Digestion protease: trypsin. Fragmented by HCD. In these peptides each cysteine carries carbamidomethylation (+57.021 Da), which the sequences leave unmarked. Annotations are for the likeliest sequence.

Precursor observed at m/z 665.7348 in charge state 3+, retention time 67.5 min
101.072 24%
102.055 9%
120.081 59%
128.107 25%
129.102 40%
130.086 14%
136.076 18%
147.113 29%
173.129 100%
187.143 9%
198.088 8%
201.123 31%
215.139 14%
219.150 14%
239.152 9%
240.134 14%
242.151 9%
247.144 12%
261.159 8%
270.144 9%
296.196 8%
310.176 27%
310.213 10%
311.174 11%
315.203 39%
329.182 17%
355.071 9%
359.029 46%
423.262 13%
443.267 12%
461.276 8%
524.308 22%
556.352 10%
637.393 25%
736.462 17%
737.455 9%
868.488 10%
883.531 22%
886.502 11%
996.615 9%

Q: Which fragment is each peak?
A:
a2+: 173.129
imm F: 120.081
y1-H2O+: 129.102
b2+: 201.123
y1+: 147.113
y2+: 310.176
y5+: 637.393
imm Q: 101.072
y4+: 524.308
y7+: 883.531
imm Y: 136.076
b3+: 329.182
y6+: 736.462
y1-NH3+: 130.086
internal TL: 215.139
internal FV-CO: 219.150
y3+: 423.262
internal FV: 247.144
b3-H2O+: 311.174
b8+: 886.502
b8-H2O+: 868.488
internal IQ: 242.151
internal TL-CO: 187.143
y8+: 996.615
internal FVIT: 461.276
internal LF: 261.159

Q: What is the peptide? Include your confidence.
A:
1. SIQSIQKTLLFVITLYK 99%

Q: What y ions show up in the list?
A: y1, y2, y3, y4, y5, y6, y7 and y8.

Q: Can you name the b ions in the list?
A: b2, b3 and b8.